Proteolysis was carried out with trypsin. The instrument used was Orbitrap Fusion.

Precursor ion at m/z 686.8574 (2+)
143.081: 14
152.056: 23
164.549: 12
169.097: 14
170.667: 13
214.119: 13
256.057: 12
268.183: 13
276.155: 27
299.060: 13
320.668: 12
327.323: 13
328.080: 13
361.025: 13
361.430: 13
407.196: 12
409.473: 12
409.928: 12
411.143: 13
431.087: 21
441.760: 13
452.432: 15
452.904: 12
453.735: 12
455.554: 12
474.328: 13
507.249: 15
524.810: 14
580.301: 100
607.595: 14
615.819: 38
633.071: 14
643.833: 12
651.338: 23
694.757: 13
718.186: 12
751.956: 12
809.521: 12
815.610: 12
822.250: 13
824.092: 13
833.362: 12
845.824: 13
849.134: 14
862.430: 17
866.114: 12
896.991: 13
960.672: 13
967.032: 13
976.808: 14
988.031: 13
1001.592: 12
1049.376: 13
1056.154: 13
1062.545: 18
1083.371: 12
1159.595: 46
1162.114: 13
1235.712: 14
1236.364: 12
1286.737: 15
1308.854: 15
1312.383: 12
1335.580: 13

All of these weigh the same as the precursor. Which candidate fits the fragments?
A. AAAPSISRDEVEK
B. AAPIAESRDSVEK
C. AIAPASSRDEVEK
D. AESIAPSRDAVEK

A
b and y ions matched: 9 for A, 4 for B, 3 for C and 2 for D.

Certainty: 99%
Peaks accounted for: b2 at 143.081, b3 at 214.119, y2 at 276.155, y10^2 at 580.301, y11^2 at 615.819, y12^2 at 651.338, y7 at 862.430, y9 at 1062.545, y10 at 1159.595